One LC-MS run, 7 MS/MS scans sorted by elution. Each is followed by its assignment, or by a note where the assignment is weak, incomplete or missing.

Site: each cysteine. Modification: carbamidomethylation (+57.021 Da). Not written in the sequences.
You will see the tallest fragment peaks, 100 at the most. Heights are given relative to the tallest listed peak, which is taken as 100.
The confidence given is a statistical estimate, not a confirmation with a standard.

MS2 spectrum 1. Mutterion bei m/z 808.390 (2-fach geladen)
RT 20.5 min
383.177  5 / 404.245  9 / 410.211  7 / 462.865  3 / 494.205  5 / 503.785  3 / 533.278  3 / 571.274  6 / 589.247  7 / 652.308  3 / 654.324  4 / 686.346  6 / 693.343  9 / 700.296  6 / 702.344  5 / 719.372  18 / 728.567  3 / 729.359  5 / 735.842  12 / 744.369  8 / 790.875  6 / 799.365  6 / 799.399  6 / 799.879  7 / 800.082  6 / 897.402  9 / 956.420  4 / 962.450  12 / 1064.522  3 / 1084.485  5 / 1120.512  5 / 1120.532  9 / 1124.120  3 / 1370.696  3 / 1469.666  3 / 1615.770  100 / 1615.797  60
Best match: GTSHLGTQDWEKEK, probability 50%; or GTSHIGTQDWEKEK, probability 50%
Marked peaks (top candidate):
383.177,b8-NH3++
404.245,y3+
654.324,b7+
702.344,y5-NH3+
719.372,y5+
729.359,y12++
799.399,precursor-H2O++
799.879,precursor-NH3++
897.402,b9+
962.450,y7+
1120.532,y9+
1370.696,y11+
1469.666,b13+
1615.770,precursor+

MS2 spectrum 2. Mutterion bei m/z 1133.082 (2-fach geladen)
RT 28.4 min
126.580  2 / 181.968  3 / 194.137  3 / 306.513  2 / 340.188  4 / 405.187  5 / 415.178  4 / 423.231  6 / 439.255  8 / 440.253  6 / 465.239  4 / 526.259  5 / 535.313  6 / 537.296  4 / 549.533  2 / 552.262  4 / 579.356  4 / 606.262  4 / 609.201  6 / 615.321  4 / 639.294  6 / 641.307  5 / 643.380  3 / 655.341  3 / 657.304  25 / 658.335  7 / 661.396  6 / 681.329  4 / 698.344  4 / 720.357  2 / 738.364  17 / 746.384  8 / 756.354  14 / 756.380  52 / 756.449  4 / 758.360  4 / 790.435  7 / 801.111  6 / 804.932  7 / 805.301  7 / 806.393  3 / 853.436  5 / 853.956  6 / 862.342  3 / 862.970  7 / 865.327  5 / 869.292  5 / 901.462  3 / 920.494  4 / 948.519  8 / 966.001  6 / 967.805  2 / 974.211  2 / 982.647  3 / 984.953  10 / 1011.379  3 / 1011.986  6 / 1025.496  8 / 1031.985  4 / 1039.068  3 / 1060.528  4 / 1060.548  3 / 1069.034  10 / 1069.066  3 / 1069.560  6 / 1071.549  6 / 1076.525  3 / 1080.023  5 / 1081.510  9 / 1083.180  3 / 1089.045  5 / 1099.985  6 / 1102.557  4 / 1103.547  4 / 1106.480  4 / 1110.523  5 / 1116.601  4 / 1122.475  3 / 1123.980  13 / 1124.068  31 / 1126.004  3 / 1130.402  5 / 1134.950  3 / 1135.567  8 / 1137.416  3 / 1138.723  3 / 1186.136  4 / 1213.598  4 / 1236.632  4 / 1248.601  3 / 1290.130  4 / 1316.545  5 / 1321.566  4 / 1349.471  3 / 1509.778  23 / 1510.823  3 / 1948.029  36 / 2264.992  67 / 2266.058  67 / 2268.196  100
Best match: STEPEIVPAPEPVEEKKEEK, probability 90%
Bond coverage: 7 of 19; Taxon: Chryseobacterium nematophagum
Marked peaks:
340.188,internal-PEI
415.178,b4+
439.255,internal-PEIV
639.294,b6-H2O+
643.380,y5-H2O+
657.304,b6+
661.396,y5+
698.344,y12-NH3++
738.364,b7-H2O+
746.384,y13-H2O++
756.380,b7+
790.435,y6+
804.932,y14++
853.436,b8+
901.462,y7-H2O+
966.001,y17-NH3++
1124.068,precursor-H2O++
1509.778,y13+
1948.029,y17+

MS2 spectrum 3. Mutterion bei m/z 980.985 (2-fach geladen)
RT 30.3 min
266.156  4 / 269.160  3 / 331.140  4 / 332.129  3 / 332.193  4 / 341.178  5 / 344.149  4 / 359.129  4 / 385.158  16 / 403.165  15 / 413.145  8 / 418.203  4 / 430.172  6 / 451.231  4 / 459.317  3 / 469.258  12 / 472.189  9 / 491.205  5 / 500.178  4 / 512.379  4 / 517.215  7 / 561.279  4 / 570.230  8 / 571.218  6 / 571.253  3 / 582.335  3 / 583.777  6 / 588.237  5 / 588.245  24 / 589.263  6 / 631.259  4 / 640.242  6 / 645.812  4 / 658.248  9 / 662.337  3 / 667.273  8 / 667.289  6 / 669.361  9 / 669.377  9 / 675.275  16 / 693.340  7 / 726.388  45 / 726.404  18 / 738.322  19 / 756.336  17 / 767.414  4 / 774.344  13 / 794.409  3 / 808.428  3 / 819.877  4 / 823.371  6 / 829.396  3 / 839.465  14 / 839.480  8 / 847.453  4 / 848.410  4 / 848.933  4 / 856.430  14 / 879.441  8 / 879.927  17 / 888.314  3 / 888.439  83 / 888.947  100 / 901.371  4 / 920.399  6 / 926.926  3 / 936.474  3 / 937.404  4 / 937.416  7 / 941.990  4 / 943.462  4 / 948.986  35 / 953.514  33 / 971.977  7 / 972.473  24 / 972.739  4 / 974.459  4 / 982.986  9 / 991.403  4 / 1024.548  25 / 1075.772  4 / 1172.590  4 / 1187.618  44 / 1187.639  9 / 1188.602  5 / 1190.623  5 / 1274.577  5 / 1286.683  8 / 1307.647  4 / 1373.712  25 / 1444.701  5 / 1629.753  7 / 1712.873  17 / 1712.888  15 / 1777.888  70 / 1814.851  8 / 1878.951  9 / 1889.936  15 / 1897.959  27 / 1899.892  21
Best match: ANPM[+15.9949]SASVYANLGSIHGQK, probability 99%
Bond coverage: 16 of 18
Marked peaks:
332.129,internal-PM[+15.9949]S
332.193,y3+
403.165,internal-PM[+15.9949]SA
413.145,b4-NH3+
430.172,b4+
469.258,y4+
500.178,b5-NH3+
517.215,b5+
570.230,b6-H2O+
571.218,b6-NH3+
582.335,y5+
588.245,b6+
589.263,internal-PM[+15.9949]SASV
658.248,b7-NH3+
669.361,y6+
675.275,b7+
726.388,y7+
756.336,b8-H2O+
774.344,b8+
839.480,y8+
879.441,y17-H2O++
879.927,y17-NH3++
888.439,y17++
888.947,y17++ 13C
936.474,y9-NH3+
937.404,b9+
948.986,precursor-CH4SO++
953.514,y9+
971.977,precursor-H2O++
972.473,precursor-NH3++
991.403,b10-NH3+
1024.548,y10+
1187.618,y11+
1274.577,b13-H2O+
1286.683,y12+
1373.712,y13+
1629.753,b16+
1814.851,b18+
1889.936,y18+

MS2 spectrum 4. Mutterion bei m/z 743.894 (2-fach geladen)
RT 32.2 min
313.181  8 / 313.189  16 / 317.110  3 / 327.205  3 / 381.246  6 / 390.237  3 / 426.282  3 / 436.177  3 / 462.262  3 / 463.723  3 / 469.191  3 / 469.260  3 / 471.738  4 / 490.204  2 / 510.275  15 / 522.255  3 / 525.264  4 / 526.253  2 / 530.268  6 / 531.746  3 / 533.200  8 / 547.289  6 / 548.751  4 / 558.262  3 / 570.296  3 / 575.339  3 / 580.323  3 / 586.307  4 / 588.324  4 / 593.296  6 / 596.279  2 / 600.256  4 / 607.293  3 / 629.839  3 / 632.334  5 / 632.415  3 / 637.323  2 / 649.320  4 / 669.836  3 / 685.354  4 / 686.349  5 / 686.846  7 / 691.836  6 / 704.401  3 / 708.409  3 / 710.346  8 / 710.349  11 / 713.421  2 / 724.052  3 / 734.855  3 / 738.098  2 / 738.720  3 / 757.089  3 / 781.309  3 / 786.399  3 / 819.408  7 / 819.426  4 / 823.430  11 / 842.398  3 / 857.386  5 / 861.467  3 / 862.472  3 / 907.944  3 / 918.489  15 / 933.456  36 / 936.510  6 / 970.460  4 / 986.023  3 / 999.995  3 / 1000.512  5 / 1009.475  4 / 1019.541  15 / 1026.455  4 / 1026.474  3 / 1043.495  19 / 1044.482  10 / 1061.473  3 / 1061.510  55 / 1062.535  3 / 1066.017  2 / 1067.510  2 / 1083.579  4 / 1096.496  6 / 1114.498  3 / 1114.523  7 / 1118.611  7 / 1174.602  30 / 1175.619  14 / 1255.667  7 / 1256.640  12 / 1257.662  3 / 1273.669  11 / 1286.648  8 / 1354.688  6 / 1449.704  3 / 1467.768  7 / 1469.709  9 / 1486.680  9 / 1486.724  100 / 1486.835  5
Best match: VNVIQNDEIESVK, probability 99%
Bond coverage: 7 of 12
Marked peaks:
313.189,b3+
327.205,internal-NVI
462.262,y4+
522.255,y9-H2O++
575.339,y5+
637.323,y11++
685.354,y12-H2O++
819.408,y7+
933.456,y8+
1043.495,y9-H2O+
1044.482,y9-NH3+
1061.510,y9+
1174.602,y10+
1255.667,y11-H2O+
1256.640,y11-NH3+
1273.669,y11+

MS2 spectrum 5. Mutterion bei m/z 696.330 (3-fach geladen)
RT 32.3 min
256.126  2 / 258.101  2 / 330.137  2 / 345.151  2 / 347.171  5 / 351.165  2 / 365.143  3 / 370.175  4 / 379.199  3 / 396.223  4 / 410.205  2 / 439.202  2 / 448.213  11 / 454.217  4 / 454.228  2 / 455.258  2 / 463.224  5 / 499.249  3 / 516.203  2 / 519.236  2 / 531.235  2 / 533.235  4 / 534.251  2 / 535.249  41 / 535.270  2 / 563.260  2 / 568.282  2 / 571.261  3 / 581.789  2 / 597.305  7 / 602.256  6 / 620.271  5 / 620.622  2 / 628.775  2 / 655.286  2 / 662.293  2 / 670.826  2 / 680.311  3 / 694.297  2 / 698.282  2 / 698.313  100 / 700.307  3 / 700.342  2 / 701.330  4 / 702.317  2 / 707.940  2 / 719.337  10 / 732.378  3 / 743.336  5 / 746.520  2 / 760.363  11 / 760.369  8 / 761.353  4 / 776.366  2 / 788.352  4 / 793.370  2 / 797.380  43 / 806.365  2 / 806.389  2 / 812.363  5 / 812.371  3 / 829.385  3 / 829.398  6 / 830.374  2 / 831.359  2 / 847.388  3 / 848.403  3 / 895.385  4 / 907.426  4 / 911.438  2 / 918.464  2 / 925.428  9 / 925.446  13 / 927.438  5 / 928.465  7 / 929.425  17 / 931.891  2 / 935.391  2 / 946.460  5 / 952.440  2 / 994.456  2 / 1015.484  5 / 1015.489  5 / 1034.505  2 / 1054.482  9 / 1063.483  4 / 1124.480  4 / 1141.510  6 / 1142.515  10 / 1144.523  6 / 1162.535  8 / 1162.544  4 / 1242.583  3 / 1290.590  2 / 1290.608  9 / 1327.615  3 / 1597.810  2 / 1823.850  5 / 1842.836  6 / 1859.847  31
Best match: LNPASNYSVSEQVYSTGDR, probability 99%
Bond coverage: 13 of 18
Marked peaks:
330.137,y3-NH3+
347.171,y3+
365.143,internal-SNY
370.175,internal-NPAS
379.199,b4-NH3+
396.223,b4+
448.213,y4+
454.217,y8-H2O++
463.224,y8++
519.236,y9-NH3++
533.235,internal-PASNY
535.249,y5+
571.261,y10++
597.305,b6+
620.271,internal-PASNYS
620.622,y17+++
680.311,y6-H2O+
698.313,y6+
743.336,b7-NH3+
760.363,b7+
797.380,y7+
829.385,b8-H2O+
830.374,b8-NH3+
847.388,b8+
907.426,y8-H2O+
918.464,a9+
925.446,y8+
928.465,b9-H2O+
929.425,b9-NH3+
946.460,b9+
1015.484,b10-H2O+
1054.482,y9+
1124.480,y10-NH3+
1141.510,y10+
1144.523,b11-H2O+
1162.535,b11+
1290.590,b12+
1327.615,y12+
1842.836,y17-NH3+
1859.847,y17+

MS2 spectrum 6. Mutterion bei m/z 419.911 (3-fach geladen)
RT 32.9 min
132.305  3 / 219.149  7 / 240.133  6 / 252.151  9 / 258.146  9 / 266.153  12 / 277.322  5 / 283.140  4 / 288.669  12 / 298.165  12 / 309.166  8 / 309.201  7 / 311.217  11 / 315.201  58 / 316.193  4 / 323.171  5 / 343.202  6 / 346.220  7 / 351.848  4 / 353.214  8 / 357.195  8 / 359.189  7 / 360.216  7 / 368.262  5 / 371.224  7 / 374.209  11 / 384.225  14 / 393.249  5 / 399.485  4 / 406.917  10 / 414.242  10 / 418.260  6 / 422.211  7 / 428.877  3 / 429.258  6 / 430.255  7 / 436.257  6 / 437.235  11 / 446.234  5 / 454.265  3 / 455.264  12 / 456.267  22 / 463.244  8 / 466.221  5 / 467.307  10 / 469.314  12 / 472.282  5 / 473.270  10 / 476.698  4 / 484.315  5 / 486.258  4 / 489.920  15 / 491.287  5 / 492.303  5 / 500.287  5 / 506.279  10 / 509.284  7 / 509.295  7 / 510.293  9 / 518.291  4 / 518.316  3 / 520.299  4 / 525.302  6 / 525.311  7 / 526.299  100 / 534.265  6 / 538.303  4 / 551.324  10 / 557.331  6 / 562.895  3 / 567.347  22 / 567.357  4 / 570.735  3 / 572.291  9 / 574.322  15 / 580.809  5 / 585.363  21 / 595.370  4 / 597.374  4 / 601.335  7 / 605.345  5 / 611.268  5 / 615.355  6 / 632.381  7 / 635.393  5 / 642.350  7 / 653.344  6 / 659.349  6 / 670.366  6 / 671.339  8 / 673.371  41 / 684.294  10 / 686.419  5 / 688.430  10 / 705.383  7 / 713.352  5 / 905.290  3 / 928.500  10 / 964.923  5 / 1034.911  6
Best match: EKLTIFPNPAK, probability 99%
Bond coverage: 6 of 10
Marked peaks:
240.133,b2-H2O+
258.146,b2+
283.140,internal-NPA
315.201,y3+
353.214,b3-H2O+
371.224,b3+
414.242,precursor-NH3+++
454.265,b4-H2O+
472.282,b4+
526.299,y5+
567.347,b5-H2O+
585.363,b5+
673.371,y6+

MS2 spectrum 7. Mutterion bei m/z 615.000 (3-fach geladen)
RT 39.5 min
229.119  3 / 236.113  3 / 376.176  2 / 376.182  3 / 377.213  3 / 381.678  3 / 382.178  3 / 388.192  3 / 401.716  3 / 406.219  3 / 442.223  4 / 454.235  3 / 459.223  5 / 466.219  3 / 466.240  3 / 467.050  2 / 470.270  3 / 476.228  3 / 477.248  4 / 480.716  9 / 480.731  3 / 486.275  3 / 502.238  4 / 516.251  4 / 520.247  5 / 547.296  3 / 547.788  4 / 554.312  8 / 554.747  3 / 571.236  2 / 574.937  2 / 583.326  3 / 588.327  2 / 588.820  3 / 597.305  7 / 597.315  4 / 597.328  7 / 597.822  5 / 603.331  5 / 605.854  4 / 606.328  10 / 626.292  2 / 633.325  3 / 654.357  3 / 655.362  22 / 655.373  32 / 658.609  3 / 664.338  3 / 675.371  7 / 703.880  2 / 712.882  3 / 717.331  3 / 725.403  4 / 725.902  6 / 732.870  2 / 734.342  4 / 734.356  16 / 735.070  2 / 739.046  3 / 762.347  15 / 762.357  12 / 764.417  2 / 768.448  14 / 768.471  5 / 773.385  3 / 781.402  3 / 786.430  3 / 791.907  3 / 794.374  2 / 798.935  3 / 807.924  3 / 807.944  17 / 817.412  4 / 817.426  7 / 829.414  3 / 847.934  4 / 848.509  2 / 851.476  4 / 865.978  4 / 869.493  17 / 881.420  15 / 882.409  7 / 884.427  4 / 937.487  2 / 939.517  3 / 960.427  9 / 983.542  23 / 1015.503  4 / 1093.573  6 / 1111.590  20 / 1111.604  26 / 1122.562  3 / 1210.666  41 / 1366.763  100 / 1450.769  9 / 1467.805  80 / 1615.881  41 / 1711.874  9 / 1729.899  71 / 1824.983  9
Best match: LDFTGVVQNTITNHKR, probability 99%
Bond coverage: 12 of 15; Taxon: Chryseobacterium nematophagum
Marked peaks:
229.119,b2+
376.182,b3+
459.223,b4-H2O+
466.240,internal-ITNH
516.251,b5-H2O+
547.296,y9-H2O++
547.788,y9-NH3++
554.312,y4+
597.328,y10-NH3++
633.325,b6+
655.362,y5+
655.373,y11++
675.371,y12-NH3++
725.403,y13-H2O++
725.902,y13-NH3++
768.448,y6+
798.935,y14-H2O++
807.944,y14++
851.476,y7-H2O+
869.493,y7+
983.542,y8+
1093.573,y9-H2O+
1111.590,y9+
1210.666,y10+
1366.763,y12+
1450.769,y13-NH3+
1467.805,y13+
1711.874,y15-H2O+
1729.899,y15+

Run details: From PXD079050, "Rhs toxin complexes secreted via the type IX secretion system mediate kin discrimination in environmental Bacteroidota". The sample was taken from Chryseobacterium nematophagum. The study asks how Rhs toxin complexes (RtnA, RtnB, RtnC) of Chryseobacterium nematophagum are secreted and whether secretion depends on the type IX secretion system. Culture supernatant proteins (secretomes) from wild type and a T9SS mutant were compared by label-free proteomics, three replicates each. Sample conditions: material: culture supernatant (secreted proteins); genotype: wild type; time: overnight culture; extract: TCA precipitation. The digestion used trypsin. The peptides were measured on timsTOF HT.